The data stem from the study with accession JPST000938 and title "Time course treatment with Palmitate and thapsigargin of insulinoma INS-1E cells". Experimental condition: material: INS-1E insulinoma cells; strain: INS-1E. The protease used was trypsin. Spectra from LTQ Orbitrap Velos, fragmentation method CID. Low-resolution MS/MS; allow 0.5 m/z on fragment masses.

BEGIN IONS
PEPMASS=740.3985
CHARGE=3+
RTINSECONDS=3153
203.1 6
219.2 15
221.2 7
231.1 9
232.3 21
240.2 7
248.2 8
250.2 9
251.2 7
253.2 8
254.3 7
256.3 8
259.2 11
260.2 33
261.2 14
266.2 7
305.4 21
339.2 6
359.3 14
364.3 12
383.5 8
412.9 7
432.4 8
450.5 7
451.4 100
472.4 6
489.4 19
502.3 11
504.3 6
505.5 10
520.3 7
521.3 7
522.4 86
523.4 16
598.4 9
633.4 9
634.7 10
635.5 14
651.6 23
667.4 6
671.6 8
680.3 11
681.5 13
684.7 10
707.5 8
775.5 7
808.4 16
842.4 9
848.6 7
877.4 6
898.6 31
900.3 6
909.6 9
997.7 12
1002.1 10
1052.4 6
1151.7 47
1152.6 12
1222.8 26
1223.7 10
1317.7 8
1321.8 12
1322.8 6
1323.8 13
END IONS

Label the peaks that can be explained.
451.4 y1 +K[+304.2054]
522.4 y2 +A
651.6 y3 +E
898.6 y5 +C[+57.0215]S
997.7 y6 +V
489.4 b2 +[+304.2054]-AL
1151.7 b8
1222.8 b9 +A
1321.8 b10 +V
633.4 y3-18
684.7 y10-18^2+
523.4 y2 isotope
1152.6 b8 isotope
1223.7 b9 isotope
1322.8 b10 isotope

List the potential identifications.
{"[+304.2054]-ALTEDGFLAVC[+57.0215]SEAK[+304.2054]": "99%"}

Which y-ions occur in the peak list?
y1, y2, y3, y5 and y6.